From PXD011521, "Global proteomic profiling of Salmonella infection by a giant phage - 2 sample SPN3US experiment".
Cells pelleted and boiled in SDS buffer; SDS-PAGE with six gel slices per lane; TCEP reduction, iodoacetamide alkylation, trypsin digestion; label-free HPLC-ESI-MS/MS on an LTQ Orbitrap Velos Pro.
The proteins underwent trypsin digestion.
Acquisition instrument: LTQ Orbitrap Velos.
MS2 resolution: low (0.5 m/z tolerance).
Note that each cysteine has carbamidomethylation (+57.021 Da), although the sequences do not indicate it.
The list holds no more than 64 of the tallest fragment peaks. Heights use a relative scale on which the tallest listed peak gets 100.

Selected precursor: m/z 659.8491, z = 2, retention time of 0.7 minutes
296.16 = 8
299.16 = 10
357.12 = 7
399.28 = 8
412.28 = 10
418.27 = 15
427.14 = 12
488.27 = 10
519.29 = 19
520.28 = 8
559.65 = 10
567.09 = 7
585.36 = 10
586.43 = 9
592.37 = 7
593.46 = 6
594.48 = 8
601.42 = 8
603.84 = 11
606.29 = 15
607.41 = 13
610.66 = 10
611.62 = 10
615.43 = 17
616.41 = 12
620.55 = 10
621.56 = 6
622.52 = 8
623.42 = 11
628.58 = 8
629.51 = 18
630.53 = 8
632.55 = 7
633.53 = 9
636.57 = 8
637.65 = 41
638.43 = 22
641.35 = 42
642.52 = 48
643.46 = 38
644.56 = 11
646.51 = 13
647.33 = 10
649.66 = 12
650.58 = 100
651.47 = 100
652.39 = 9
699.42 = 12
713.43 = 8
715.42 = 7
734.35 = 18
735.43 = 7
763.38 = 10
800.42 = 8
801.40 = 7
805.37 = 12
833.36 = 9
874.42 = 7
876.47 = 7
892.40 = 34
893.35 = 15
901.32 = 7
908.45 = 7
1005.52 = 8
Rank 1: VTLISASQTGN(deam)AR, probable
Modified residues: deamidation on N11
Chemical formula: C54H95N17O21
Theoretical neutral mass: 1317.6888 Da
Residues the ladder does not order: V1-L3, G10-R13
Interpreted peaks: 296.16 [b3-H2O]; 399.28 [a4]; 418.27 [y4]; 427.14 [b4]; 519.29 [y5]; 520.28 [y5 13C]; 585.36 [b6]; 647.33 [y6]; 650.58 [parent-H2O 2+]; 734.35 [y7]; 735.43 [y7 13C]; 800.42 [b8]; 805.37 [y8]; 874.42 [y9-H2O]; 892.40 [y9]; 893.35 [y9 13C]; 1005.52 [y10]